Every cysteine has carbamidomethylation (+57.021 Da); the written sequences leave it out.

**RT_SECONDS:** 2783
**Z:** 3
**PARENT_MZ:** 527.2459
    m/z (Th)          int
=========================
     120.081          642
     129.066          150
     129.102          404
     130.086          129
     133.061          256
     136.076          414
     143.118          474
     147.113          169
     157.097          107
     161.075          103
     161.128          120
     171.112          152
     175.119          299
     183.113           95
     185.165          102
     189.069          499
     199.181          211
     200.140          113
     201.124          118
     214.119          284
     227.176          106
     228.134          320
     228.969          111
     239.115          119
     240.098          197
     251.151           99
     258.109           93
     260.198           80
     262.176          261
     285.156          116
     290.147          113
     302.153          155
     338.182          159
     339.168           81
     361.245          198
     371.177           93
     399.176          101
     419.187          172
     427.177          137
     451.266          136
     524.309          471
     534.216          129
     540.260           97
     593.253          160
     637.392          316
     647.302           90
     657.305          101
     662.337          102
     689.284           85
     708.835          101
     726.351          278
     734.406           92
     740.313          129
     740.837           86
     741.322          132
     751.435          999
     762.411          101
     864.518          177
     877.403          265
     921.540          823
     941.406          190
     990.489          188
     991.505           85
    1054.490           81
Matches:
  VGMTHIFM[+15.9949]IDEDR	almost certain
Modifications: oxidation on M8; Theoretical neutral mass: 1578.7170 Da; Matched intensity: 23%; Bond coverage: 9 of 12; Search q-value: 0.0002; Neutral mass: 1578.716 Da; Order taken from the database: M3-H5, F7-M8
Explained peaks: 120.081: immonium F; 129.102: a_2; 175.119: y_1; 877.403: y_7-CH4SO; 941.406: y_7; 990.489: y_8-CH4SO; 419.187: y_3; 534.216: y_4; 290.147: y_2; 157.097: b_2; 708.835: y_12-CH4SO^2+; 371.177: b_4-H2O; 647.302: y_5; 740.837: y_12^2+; 1054.490: y_8

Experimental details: Peptides were produced with trypsin as the protease. Run on Orbitrap Exploris 480, fragmented with HCD.